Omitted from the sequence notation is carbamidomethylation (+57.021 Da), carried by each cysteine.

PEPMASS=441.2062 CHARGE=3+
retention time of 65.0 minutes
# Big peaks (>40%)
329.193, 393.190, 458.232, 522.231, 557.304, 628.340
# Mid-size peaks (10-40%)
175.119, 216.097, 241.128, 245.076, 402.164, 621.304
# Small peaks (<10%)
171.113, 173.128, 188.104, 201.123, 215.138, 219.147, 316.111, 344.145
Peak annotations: y4-CH4SO 458.232, y4 522.231, y3-CH4SO 329.193, y5-CH4SO 557.304, y3 393.190, y6-CH4SO 628.340, b2 216.097, y5 621.304, y1 175.119, b4 402.164, internal DEV 344.145, internal ADE 316.111, a2 188.104
First choice: NTADEVAVEAM(ox)R, secure
Chemical formula: C52H88N16O22S; Calculated mass: 1320.5980 Da; Precursor error: -0.9 ppm; Matched intensity: 87%; Cleavages seen: 6 of 11; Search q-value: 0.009; Observed mass: 1320.597 Da

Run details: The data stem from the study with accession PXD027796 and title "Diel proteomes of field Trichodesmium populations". Enzyme used for proteolysis: trypsin. Which instrument? Q Exactive HF.